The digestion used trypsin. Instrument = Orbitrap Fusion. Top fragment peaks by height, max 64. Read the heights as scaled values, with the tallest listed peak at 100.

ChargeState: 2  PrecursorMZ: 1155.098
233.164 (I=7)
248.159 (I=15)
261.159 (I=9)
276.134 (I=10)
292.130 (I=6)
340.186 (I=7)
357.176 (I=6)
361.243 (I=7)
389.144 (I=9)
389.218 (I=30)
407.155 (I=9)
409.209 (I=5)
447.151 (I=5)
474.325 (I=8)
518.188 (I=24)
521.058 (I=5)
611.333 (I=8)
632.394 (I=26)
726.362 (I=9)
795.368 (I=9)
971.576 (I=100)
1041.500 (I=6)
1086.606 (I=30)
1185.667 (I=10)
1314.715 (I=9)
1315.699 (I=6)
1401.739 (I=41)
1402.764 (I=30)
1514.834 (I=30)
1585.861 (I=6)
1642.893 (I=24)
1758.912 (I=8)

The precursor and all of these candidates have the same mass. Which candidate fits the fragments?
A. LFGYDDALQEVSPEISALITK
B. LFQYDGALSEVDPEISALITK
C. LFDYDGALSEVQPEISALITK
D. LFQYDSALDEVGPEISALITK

Choice B (LFQYDGALSEVDPEISALITK). b and y ions that find a matching peak: 6 for A, 15 for B, 6 for C and 8 for D.

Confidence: very strong
What each peak is:
* 233.164 = a2+
* 248.159 = y2+
* 261.159 = b2+
* 276.134 = internal FQ
* 292.130 = internal QY
* 340.186 = internal PEI
* 357.176 = internal DGAL
* 361.243 = y3+
* 389.218 = b3+
* 407.155 = internal QYD
* 474.325 = y4+
* 611.333 = internal PEISAL
* 632.394 = y6+
* 795.368 = b7+
* 971.576 = y9+
* 1086.606 = y10+
* 1185.667 = y11+
* 1314.715 = y12+
* 1401.739 = y13+
* 1514.834 = y14+
* 1585.861 = y15+
* 1642.893 = y16+